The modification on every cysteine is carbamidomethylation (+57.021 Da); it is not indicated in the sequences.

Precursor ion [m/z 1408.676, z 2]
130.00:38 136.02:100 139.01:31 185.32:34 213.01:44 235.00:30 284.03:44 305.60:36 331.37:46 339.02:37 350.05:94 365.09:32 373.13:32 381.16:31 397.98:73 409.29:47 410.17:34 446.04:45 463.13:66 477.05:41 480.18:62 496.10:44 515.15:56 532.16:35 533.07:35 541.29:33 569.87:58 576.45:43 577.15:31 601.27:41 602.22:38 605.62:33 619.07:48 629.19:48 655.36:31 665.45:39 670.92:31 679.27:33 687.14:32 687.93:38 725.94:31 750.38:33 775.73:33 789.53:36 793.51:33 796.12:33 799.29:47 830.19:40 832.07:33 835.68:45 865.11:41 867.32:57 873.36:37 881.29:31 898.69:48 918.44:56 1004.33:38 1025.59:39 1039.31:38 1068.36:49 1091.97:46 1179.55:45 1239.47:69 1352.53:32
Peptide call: DAYLLQNCFSPGVIGIDENETAYVK [0.90]
Modifications: only the fixed ones
Calculated mass: 2815.3375 Da
Backbone bonds with an ion: 6 of 24
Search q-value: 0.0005
Taxon: Drosophila melanogaster
Precursor neutral mass: 2815.337 Da
Stretches of unproven order: D1-Y3, L5-G12, V13-I16, D17-T21, Y23-K25
Matched peaks:
136.02: Imm-Y
350.05: b3
409.29: y3
463.13: b4
480.18: y4
725.94: y13++
1068.36: y9

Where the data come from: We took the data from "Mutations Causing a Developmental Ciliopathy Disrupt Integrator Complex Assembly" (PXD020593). The study's record names Drosophila melanogaster and Homo sapiens. Conditions of this sample: strain: S2. The sample was digested using trypsin. Analysis was carried out on Orbitrap Fusion. Low-resolution MS/MS; allow 0.5 m/z on fragment masses.